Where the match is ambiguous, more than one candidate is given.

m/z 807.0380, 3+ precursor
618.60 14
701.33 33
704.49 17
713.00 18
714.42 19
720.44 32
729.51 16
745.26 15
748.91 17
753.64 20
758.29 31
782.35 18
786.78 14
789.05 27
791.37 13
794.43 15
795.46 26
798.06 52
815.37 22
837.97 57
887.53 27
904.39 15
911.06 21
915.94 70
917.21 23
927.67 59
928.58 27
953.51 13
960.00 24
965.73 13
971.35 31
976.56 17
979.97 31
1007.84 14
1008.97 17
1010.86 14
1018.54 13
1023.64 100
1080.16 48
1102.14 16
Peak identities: 745.26: y6+, 701.33: y12++, 915.94: y16++, 979.97: y17++ +Q, 1023.64: y18++ +S, 1080.16: y19++ +L, 1018.54: b9+, 729.51: b13++, 720.44: y19+++ or b13-H2O++, 758.29: y13++ or y20+++, 837.97: y14++ or b15++, 887.53: y15++ or b8-H2O+
Match: FLLSQGVC(+57.02)IPVQDC(+57.02)GC(+57.02)THN(+0.98)GR
Probability correct: 75%
Next best: FLLSQGVC(+57.02)IPVQ(+0.98)DC(+57.02)GC(+57.02)THNGR, 15%
Positional isomers that this scan does not fully resolve.
Source protein: IgGFc-binding protein (FCGBP, Q9Y6R7)
Neutral mass: 2418.092 Da

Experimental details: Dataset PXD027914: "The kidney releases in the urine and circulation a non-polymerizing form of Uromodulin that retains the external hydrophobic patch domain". Organism: Homo sapiens. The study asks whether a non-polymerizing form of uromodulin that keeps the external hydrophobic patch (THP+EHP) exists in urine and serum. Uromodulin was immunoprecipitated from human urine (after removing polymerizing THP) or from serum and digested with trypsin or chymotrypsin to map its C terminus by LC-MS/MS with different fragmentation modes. Experimental condition: method: Orbitrap Fusion Lumos, trypsin digest, CID. Protein digestion was performed with trypsin. Fragmentation was done with CID. Fragments were measured at unit resolution, so match them within 0.5 m/z.